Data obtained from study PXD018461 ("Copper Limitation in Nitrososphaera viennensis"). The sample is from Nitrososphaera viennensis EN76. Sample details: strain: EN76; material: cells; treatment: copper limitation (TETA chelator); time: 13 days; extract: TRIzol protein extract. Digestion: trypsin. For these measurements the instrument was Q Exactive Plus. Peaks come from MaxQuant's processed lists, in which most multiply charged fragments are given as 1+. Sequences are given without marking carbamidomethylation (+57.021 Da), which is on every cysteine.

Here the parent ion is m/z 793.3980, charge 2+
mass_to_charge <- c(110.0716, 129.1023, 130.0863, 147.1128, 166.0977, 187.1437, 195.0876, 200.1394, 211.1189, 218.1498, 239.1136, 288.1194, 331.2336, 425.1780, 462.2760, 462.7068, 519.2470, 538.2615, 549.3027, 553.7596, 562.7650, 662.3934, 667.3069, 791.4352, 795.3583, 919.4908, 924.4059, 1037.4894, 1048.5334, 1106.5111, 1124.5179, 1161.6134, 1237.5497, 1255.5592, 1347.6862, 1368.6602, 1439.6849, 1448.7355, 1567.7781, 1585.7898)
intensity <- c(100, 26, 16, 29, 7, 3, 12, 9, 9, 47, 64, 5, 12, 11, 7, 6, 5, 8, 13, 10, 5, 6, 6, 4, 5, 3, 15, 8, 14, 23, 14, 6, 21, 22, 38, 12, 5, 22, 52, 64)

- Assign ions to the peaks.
  147.1128 y1, 218.1498 y2, 331.2336 y3, 462.2760 y4, 549.3027 y5, 662.3934 y6, 791.4352 y7, 919.4908 y8, 1048.5334 y9, 1161.6134 y10, 1347.6862 y12, 1448.7355 y13, 239.1136 b2, 425.1780 b4, 538.2615 b5, 667.3069 b6, 795.3583 b7, 924.4059 b8, 462.7068 b8++, 1037.4894 b9, 519.2470 b9++, 1124.5179 b10, 562.7650 b10++, 1255.5592 b11, 1368.6602 b12, 1439.6849 b13, 129.1023 y1-H2O, 130.0863 y1-NH3, 200.1394 y2-H2O, 1106.5111 b10-H2O, 553.7596 b10-H2O++, 1237.5497 b11-H2O, 211.1189 a2, 1585.7898 p, 288.1194 int TGE, 110.0716 Imm-H

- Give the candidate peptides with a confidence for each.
  HTGEIEQELSMIAK
Conf.: confident

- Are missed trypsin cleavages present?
  No missed cleavages.

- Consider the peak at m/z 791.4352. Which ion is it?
  Assignment for m/z 791.4352: y7, i.e. the last 7 residues (ELSMIAK), charge 1+.

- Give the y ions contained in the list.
  y1, y2, y3, y4, y5, y6, y7, y8, y9, y10, y12 and y13.

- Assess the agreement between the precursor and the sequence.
  The calculated value is m/z 793.3982, and the resulting error is -0.2 ppm.